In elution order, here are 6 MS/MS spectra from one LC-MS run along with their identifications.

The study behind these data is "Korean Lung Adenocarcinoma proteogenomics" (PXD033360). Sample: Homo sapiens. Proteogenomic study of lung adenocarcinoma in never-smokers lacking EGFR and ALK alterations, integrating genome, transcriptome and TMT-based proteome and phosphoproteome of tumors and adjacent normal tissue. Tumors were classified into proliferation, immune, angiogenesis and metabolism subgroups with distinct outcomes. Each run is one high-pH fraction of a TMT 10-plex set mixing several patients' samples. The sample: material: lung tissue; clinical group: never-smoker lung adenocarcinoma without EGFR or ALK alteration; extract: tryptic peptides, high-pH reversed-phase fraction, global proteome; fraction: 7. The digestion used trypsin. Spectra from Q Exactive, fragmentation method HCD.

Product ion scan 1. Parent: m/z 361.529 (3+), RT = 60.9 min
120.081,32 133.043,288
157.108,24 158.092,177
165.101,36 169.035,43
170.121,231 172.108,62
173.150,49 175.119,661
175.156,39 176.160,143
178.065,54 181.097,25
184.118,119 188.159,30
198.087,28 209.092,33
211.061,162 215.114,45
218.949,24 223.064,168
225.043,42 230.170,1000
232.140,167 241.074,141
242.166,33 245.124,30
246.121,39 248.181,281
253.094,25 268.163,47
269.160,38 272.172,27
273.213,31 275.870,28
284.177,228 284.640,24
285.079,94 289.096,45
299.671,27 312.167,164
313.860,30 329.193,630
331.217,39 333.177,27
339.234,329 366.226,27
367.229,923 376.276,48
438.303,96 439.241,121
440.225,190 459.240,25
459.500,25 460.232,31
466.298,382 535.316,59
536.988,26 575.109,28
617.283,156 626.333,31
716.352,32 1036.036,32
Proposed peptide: [TMT6plex]-HVC[Carbamidomethyl]QPGR
Reliability: 0.99
Mods: a TMT 6/10/11-plex tag on the N-terminus and carbamidomethylation on C3; Stretches of unproven order: none
Peak labels:
120.081,32 [unassigned] 133.043,288 [imm(C(cam))]
157.108,24 [y1-H2O] 158.092,177 [y1-NH3]
165.101,36 [y3^2] 169.035,43 [unassigned]
170.121,231 [unassigned] 172.108,62 [unassigned]
173.150,49 [unassigned] 175.119,661 [y1]
175.156,39 [unassigned] 176.160,143 [unassigned]
178.065,54 [unassigned] 181.097,25 [unassigned]
184.118,119 [b1^2] 188.159,30 [unassigned]
198.087,28 [unassigned] 209.092,33 [unassigned]
211.061,162 [unassigned] 215.114,45 [y2-NH3]
218.949,24 [unassigned] 223.064,168 [unassigned]
225.043,42 [unassigned] 230.170,1000 [cleaved tag]
232.140,167 [y2] 241.074,141 [unassigned]
242.166,33 [unassigned] 245.124,30 [unassigned]
246.121,39 [unassigned] 248.181,281 [unassigned]
253.094,25 [unassigned] 268.163,47 [unassigned]
269.160,38 [unassigned] 272.172,27 [unassigned]
273.213,31 [unassigned] 275.870,28 [unassigned]
284.177,228 [unassigned] 284.640,24 [unassigned]
285.079,94 [unassigned] 289.096,45 [internal C[Carbamidomethyl]Q]
299.671,27 [unassigned] 312.167,164 [y3-NH3]
313.860,30 [unassigned] 329.193,630 [y3]
331.217,39 [unassigned] 333.177,27 [unassigned]
339.234,329 [a1] 366.226,27 [unassigned]
367.229,923 [b1] 376.276,48 [unassigned]
438.303,96 [a2] 439.241,121 [y4-H2O]
440.225,190 [y4-NH3] 459.240,25 [unassigned]
459.500,25 [unassigned] 460.232,31 [unassigned]
466.298,382 [b2] 535.316,59 [unassigned]
536.988,26 [unassigned] 575.109,28 [unassigned]
617.283,156 [y5] 626.333,31 [b3]
716.352,32 [y6] 1036.036,32 [unassigned]

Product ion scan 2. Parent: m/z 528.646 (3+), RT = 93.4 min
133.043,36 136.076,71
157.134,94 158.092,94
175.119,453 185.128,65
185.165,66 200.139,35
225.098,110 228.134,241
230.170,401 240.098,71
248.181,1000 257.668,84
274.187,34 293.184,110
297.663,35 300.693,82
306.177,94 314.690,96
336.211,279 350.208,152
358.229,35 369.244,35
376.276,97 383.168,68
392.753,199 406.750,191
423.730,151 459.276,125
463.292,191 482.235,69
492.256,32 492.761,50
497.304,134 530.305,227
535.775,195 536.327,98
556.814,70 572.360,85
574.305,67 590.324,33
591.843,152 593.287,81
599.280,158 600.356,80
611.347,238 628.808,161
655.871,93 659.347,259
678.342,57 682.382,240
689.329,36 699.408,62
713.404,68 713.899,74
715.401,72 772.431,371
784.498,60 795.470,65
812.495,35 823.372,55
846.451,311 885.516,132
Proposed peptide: [TMT6plex]-RQNALLEQQVR
Reliability: 0.99
Mods: a TMT 6/10/11-plex tag on the N-terminus; Source protein: Protein max (MAX, P61244); Residues: 90-100; Stretches of unproven order: R1-Q2
Peak labels:
133.043,36 [unassigned] 136.076,71 [unassigned]
157.134,94 [unassigned] 158.092,94 [y1-NH3]
175.119,453 [y1] 185.128,65 [unassigned]
185.165,66 [unassigned] 200.139,35 [unassigned]
225.098,110 [unassigned] 228.134,241 [unassigned]
230.170,401 [cleaved tag] 240.098,71 [unassigned]
248.181,1000 [unassigned] 257.668,84 [b2^2]
274.187,34 [y2] 293.184,110 [unassigned]
297.663,35 [unassigned] 300.693,82 [unassigned]
306.177,94 [b3-NH3^2] 314.690,96 [b3^2]
336.211,279 [unassigned] 350.208,152 [b4^2]
358.229,35 [unassigned] 369.244,35 [unassigned]
376.276,97 [unassigned] 383.168,68 [unassigned]
392.753,199 [unassigned] 406.750,191 [b5^2]
423.730,151 [unassigned] 459.276,125 [unassigned]
463.292,191 [b6^2] 482.235,69 [unassigned]
492.256,32 [unassigned] 492.761,50 [unassigned]
497.304,134 [b2-NH3] 530.305,227 [y4]
535.775,195 [unassigned] 536.327,98 [unassigned]
556.814,70 [unassigned] 572.360,85 [unassigned]
574.305,67 [unassigned] 590.324,33 [unassigned]
591.843,152 [b8^2] 593.287,81 [unassigned]
599.280,158 [unassigned] 600.356,80 [unassigned]
611.347,238 [b3-NH3] 628.808,161 [unassigned]
655.871,93 [b9^2] 659.347,259 [y5]
678.342,57 [unassigned] 682.382,240 [b4-NH3]
689.329,36 [unassigned] 699.408,62 [b4]
713.404,68 [unassigned] 713.899,74 [unassigned]
715.401,72 [unassigned] 772.431,371 [y6]
784.498,60 [a5] 795.470,65 [b5-NH3]
812.495,35 [b5] 823.372,55 [unassigned]
846.451,311 [unassigned] 885.516,132 [y7]

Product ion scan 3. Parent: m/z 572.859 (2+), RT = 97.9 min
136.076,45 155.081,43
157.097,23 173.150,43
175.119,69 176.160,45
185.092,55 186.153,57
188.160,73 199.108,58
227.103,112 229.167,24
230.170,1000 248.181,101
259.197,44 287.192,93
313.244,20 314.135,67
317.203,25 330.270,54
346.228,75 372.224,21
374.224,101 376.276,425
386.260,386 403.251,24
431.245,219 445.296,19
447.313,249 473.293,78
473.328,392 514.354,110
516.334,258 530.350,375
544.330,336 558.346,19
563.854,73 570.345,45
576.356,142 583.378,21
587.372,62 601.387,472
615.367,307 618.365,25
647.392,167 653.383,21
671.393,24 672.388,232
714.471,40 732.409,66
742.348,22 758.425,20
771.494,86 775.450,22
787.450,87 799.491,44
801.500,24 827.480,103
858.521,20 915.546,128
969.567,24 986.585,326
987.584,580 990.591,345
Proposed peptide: [TMT6plex]-GSGLAGPK[TMT6plex]
Reliability: 0.99
Mods: a TMT 6/10/11-plex tag on the N-terminus and a TMT 6/10/11-plex tag on K8; Source protein: Actin-binding protein WASF2 (WASF2, Q9Y6W5); Residues: 283-290; Stretches of unproven order: none
Peak labels:
136.076,45 [unassigned] 155.081,43 [unassigned]
157.097,23 [unassigned] 173.150,43 [unassigned]
175.119,69 [unassigned] 176.160,45 [unassigned]
185.092,55 [unassigned] 186.153,57 [unassigned]
188.160,73 [unassigned] 199.108,58 [unassigned]
227.103,112 [unassigned] 229.167,24 [unassigned]
230.170,1000 [cleaved tag] 248.181,101 [unassigned]
259.197,44 [a1] 287.192,93 [b1]
313.244,20 [unassigned] 314.135,67 [unassigned]
317.203,25 [unassigned] 330.270,54 [unassigned]
346.228,75 [a2] 372.224,21 [unassigned]
374.224,101 [b2] 376.276,425 [y1]
386.260,386 [unassigned] 403.251,24 [a3]
431.245,219 [b3] 445.296,19 [unassigned]
447.313,249 [unassigned] 473.293,78 [unassigned]
473.328,392 [y2] 514.354,110 [unassigned]
516.334,258 [a4] 530.350,375 [y3]
544.330,336 [b4] 558.346,19 [unassigned]
563.854,73 [precursor-H2O^2] 570.345,45 [unassigned]
576.356,142 [unassigned] 583.378,21 [y4-H2O]
587.372,62 [a5] 601.387,472 [y4]
615.367,307 [b5] 618.365,25 [unassigned]
647.392,167 [unassigned] 653.383,21 [unassigned]
671.393,24 [unassigned] 672.388,232 [b6]
714.471,40 [y5] 732.409,66 [unassigned]
742.348,22 [unassigned] 758.425,20 [unassigned]
771.494,86 [y6] 775.450,22 [unassigned]
787.450,87 [unassigned] 799.491,44 [unassigned]
801.500,24 [unassigned] 827.480,103 [unassigned]
858.521,20 [y7] 915.546,128 [unassigned]
969.567,24 [unassigned] 986.585,326 [unassigned]
987.584,580 [unassigned] 990.591,345 [unassigned]

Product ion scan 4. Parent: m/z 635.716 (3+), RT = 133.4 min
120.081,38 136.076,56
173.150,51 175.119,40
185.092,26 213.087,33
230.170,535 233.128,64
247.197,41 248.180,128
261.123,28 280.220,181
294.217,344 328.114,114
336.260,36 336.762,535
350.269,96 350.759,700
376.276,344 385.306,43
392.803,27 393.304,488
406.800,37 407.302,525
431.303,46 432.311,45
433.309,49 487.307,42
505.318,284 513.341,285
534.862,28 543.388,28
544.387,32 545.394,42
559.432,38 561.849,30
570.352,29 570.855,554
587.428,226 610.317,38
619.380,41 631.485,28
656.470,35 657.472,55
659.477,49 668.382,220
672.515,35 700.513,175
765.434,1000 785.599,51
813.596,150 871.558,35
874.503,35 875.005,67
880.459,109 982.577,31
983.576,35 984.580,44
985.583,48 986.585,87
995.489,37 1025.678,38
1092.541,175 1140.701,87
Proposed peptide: [TMT6plex]-K[TMT6plex]LLPDDPYEK[TMT6plex]
Reliability: 0.99
Mods: a TMT 6/10/11-plex tag on the N-terminus, a TMT 6/10/11-plex tag on K1 and a TMT 6/10/11-plex tag on K10; Source protein: Glutathione S-transferase omega-1 (GSTO1, P78417); Residues: 101-110; Stretches of unproven order: none
Peak labels:
120.081,38 [unassigned] 136.076,56 [imm(Y)]
173.150,51 [unassigned] 175.119,40 [unassigned]
185.092,26 [internal PD-CO] 213.087,33 [internal PD]
230.170,535 [cleaved tag] 233.128,64 [internal PY-CO]
247.197,41 [unassigned] 248.180,128 [unassigned]
261.123,28 [internal PY] 280.220,181 [unassigned]
294.217,344 [b1^2] 328.114,114 [internal PDD]
336.260,36 [unassigned] 336.762,535 [unassigned]
350.269,96 [unassigned] 350.759,700 [b2^2]
376.276,344 [y1] 385.306,43 [unassigned]
392.803,27 [unassigned] 393.304,488 [unassigned]
406.800,37 [unassigned] 407.302,525 [b3^2]
431.303,46 [unassigned] 432.311,45 [unassigned]
433.309,49 [unassigned] 487.307,42 [y2-H2O]
505.318,284 [y2] 513.341,285 [b5^2]
534.862,28 [unassigned] 543.388,28 [unassigned]
544.387,32 [unassigned] 545.394,42 [unassigned]
559.432,38 [a1] 561.849,30 [b6-H2O^2]
570.352,29 [unassigned] 570.855,554 [b6^2]
587.428,226 [b1] 610.317,38 [unassigned]
619.380,41 [b7^2] 631.485,28 [unassigned]
656.470,35 [unassigned] 657.472,55 [unassigned]
659.477,49 [unassigned] 668.382,220 [y3]
672.515,35 [a2] 700.513,175 [b2]
765.434,1000 [y4] 785.599,51 [a3]
813.596,150 [b3] 871.558,35 [unassigned]
874.503,35 [unassigned] 875.005,67 [unassigned]
880.459,109 [y5] 982.577,31 [unassigned]
983.576,35 [unassigned] 984.580,44 [unassigned]
985.583,48 [unassigned] 986.585,87 [unassigned]
995.489,37 [y6] 1025.678,38 [b5]
1092.541,175 [y7] 1140.701,87 [b6]

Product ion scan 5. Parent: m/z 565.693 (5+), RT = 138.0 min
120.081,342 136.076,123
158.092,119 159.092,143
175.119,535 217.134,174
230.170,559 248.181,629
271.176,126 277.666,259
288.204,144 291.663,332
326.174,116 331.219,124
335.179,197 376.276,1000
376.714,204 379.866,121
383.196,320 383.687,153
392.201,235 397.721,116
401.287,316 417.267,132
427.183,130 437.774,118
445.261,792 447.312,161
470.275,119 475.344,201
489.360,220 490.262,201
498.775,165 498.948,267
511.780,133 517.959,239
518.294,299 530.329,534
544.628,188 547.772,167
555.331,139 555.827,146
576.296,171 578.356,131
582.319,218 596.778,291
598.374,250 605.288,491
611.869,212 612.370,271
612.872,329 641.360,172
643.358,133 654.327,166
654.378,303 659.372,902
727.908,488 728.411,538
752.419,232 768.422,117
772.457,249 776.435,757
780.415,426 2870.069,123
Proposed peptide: [TMT6plex]-TNHSNIM[Oxidation]DDPFIREHIEELLR
Reliability: 0.99
Mods: a TMT 6/10/11-plex tag on the N-terminus and oxidation on M7; Source protein: COP9 signalosome complex subunit 2 (COPS2, P61201); Residues: 332-352; Stretches of unproven order: I6-D9, I12-H15
Peak labels:
120.081,342 [imm(F)] 136.076,123 [unassigned]
158.092,119 [y1-NH3] 159.092,143 [unassigned]
175.119,535 [y1] 217.134,174 [unassigned]
230.170,559 [cleaved tag] 248.181,629 [unassigned]
271.176,126 [y2-NH3] 277.666,259 [unassigned]
288.204,144 [y2] 291.663,332 [b3^2]
326.174,116 [b4-H2O^2] 331.219,124 [b1]
335.179,197 [b4^2] 376.276,1000 [unassigned]
376.714,204 [unassigned] 379.866,121 [unassigned]
383.196,320 [b5-H2O^2] 383.687,153 [b5-NH3^2]
392.201,235 [b5^2] 397.721,116 [unassigned]
401.287,316 [y3] 417.267,132 [a2]
427.183,130 [unassigned] 437.774,118 [unassigned]
445.261,792 [b2] 447.312,161 [unassigned]
470.275,119 [unassigned] 475.344,201 [unassigned]
489.360,220 [unassigned] 490.262,201 [unassigned]
498.775,165 [unassigned] 498.948,267 [unassigned]
511.780,133 [unassigned] 517.959,239 [y12^3]
518.294,299 [y12^3+i] 530.329,534 [y4]
544.628,188 [unassigned] 547.772,167 [unassigned]
555.331,139 [unassigned] 555.827,146 [unassigned]
576.296,171 [unassigned] 578.356,131 [unassigned]
582.319,218 [b3] 596.778,291 [unassigned]
598.374,250 [unassigned] 605.288,491 [unassigned]
611.869,212 [unassigned] 612.370,271 [unassigned]
612.872,329 [unassigned] 641.360,172 [y5-H2O]
643.358,133 [internal PFIRE] 654.327,166 [unassigned]
654.378,303 [y10^2] 659.372,902 [y5]
727.908,488 [y11^2] 728.411,538 [y11^2+i]
752.419,232 [unassigned] 768.422,117 [unassigned]
772.457,249 [y6] 776.435,757 [y12^2]
780.415,426 [internal PFIREH] 2870.069,123 [unassigned]

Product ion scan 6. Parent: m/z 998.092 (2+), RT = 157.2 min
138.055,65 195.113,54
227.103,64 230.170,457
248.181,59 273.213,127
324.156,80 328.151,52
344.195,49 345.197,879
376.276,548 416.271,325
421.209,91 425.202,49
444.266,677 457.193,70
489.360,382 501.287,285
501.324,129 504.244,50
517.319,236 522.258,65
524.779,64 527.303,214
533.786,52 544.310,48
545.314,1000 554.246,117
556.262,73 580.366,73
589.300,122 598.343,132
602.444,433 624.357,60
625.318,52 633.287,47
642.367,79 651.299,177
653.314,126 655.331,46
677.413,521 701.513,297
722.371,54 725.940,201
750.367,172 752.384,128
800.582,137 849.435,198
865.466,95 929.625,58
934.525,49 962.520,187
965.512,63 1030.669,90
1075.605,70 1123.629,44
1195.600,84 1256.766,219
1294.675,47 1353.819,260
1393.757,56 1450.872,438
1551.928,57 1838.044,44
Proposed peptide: [TMT6plex]-DVTPPPETEVVLIK[TMT6plex]
Reliability: 0.99
Mods: a TMT 6/10/11-plex tag on the N-terminus and a TMT 6/10/11-plex tag on K14; Source protein: Microtubule-associated protein 4 (MAP4, P27816); Residues: 519-532; Stretches of unproven order: none
Peak labels:
138.055,65 [unassigned] 195.113,54 [internal PP]
227.103,64 [internal PE] 230.170,457 [cleaved tag]
248.181,59 [unassigned] 273.213,127 [unassigned]
324.156,80 [internal PPE] 328.151,52 [internal PET]
344.195,49 [unassigned] 345.197,879 [b1]
376.276,548 [y1] 416.271,325 [a2]
421.209,91 [internal PPPE] 425.202,49 [internal PPET]
444.266,677 [b2] 457.193,70 [internal PETE]
489.360,382 [y2] 501.287,285 [unassigned]
501.324,129 [unassigned] 504.244,50 [unassigned]
517.319,236 [a3] 522.258,65 [internal PPPET]
524.779,64 [unassigned] 527.303,214 [b3-H2O]
533.786,52 [unassigned] 544.310,48 [unassigned]
545.314,1000 [b3] 554.246,117 [internal PPETE]
556.262,73 [internal PETEV] 580.366,73 [y8^2]
589.300,122 [unassigned] 598.343,132 [unassigned]
602.444,433 [y3] 624.357,60 [b4-H2O]
625.318,52 [unassigned] 633.287,47 [unassigned]
642.367,79 [b4] 651.299,177 [internal PPPETE]
653.314,126 [internal PPETEV] 655.331,46 [internal PETEVV]
677.413,521 [y10^2] 701.513,297 [y4]
722.371,54 [unassigned] 725.940,201 [y11^2]
750.367,172 [unassigned] 752.384,128 [unassigned]
800.582,137 [y5] 849.435,198 [unassigned]
865.466,95 [unassigned] 929.625,58 [y6]
934.525,49 [unassigned] 962.520,187 [unassigned]
965.512,63 [b7] 1030.669,90 [y7]
1075.605,70 [unassigned] 1123.629,44 [unassigned]
1195.600,84 [b9] 1256.766,219 [y9]
1294.675,47 [b10] 1353.819,260 [y10]
1393.757,56 [unassigned] 1450.872,438 [y11]
1551.928,57 [y12] 1838.044,44 [unassigned]